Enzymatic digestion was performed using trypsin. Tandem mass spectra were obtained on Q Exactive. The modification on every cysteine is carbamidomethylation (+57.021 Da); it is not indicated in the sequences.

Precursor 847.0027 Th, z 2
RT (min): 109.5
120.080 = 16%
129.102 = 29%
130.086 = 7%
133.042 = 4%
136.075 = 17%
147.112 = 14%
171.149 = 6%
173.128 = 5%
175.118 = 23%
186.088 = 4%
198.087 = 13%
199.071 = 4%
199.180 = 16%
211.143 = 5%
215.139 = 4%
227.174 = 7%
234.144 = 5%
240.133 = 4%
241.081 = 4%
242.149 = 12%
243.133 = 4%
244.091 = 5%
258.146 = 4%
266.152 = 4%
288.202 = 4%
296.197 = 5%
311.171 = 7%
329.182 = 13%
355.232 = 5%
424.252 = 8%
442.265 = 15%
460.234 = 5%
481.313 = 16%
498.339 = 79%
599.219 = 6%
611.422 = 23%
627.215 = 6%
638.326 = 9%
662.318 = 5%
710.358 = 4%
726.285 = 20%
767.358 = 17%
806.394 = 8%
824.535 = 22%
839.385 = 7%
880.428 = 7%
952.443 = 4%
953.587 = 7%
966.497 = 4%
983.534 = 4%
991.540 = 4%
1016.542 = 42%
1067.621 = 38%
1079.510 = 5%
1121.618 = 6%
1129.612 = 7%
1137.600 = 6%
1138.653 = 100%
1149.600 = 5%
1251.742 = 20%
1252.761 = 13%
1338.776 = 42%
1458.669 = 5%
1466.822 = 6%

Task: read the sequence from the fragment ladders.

The precursor m/z of 847.0027 at charge 2+ translates to a neutral mass of 1691.991 Da.

Reading the y ions from the C-terminus, with water plus a proton (19.018) as the start:
y1 175.118: +156.100 = R
y2 288.202: +113.084 = L/I
y4 498.339: +210.137 = a gap that may be L/I + P (this step gives no order)
y5 611.422: +113.083 = L/I
y7 824.535: +213.113 = a gap that may be G + R, or N + V (this step gives no order)
y8 953.587: +129.052 = E
y9 1067.621: +114.034 = N
y10 1138.653: +71.032 = A
y11 1251.742: +113.089 = L/I
y12 1338.776: +87.034 = S
y13 1466.822: +128.046 = Q
Step from the final y ion to the whole peptide (MH+): 226.18 = maybe L/I + L/I

We read the b series from the N-terminus, starting from a proton (1.007):
b2 227.174: +226.167 = maybe L/I + L/I
b3 355.232: +128.058 = Q
b4 442.265: +87.033 = S

So far the sequence reads [gap 226.167]QSLANE[gap 213.113]L[gap 210.137]LR, with masses in place of the unread parts. L = Leu or Ile.

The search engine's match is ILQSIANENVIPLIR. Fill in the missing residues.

Gap 226.167 -> IL (226.168)
Gap 213.113 -> NV (213.111)
Gap 210.137 -> PL (210.137)
Whole peptide: calculated 1691.993 Da, measured 1691.991.

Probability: 99%
Assignments: 1138.653 = y10+; 498.339 = y4+; 1338.776 = y12+; 1067.621 = y9+; 611.422 = y5+; 175.118 = y1+; 824.535 = y7+; 1251.742 = y11+; 481.313 = y4-NH3+; 199.180 = a2+; 442.265 = b4+; 329.182 = internal LQS; 242.149 = internal LQ; 424.252 = b4-H2O+; 227.174 = b2+; 311.171 = internal LQS-H2O; 953.587 = y8+; 1466.822 = y13+; 1121.618 = y10-NH3+; 244.091 = internal NE; 211.143 = internal IP; 355.232 = b3+; 966.497 = b9-NH3+; 186.088 = internal AN; 288.202 = y2+